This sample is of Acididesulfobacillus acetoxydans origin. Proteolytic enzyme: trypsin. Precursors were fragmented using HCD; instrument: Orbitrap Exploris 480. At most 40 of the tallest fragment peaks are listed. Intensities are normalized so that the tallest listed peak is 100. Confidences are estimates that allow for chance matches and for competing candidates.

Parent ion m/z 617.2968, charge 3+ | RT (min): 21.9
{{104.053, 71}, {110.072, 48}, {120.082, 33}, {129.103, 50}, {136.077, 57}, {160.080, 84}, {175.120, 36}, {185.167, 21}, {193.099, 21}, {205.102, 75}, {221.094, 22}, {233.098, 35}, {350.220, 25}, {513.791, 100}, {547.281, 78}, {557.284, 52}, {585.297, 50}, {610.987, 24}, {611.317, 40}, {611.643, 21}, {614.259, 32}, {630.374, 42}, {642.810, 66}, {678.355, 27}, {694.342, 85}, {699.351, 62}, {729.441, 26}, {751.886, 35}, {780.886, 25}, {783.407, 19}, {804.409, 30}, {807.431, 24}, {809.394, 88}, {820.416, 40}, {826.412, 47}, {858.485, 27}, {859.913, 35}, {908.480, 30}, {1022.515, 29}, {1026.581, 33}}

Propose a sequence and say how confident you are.
MTGYLDFNTLHSTHGR [99%]

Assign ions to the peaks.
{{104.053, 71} [immonium M], {110.072, 48} [immonium H], {120.082, 33} [immonium F], {129.103, 50} [?], {136.077, 57} [immonium Y], {160.080, 84} [?], {175.120, 36} [y1], {185.167, 21} [?], {193.099, 21} [internal-GY-CO], {205.102, 75} [a2], {221.094, 22} [internal-GY], {233.098, 35} [b2], {350.220, 25} [?], {513.791, 100} [?], {547.281, 78} [?], {557.284, 52} [y5], {585.297, 50} [y10^2], {610.987, 24} [?], {611.317, 40} [?], {611.643, 21} [?], {614.259, 32} [?], {630.374, 42} [?], {642.810, 66} [y11^2], {678.355, 27} [?], {694.342, 85} [y6], {699.351, 62} [y12^2], {729.441, 26} [?], {751.886, 35} [?], {780.886, 25} [y13^2], {783.407, 19} [?], {804.409, 30} [?], {807.431, 24} [y7], {809.394, 88} [y14^2], {820.416, 40} [?], {826.412, 47} [?], {858.485, 27} [?], {859.913, 35} [y15^2], {908.480, 30} [y8], {1022.515, 29} [y9], {1026.581, 33} [?]}
Probably co-isolated: VIHFDVDPAEVNKNVR (3+), giving b3 350.220, y5 630.374, y6 729.441, b7 826.412, y7 858.485, y9 1026.581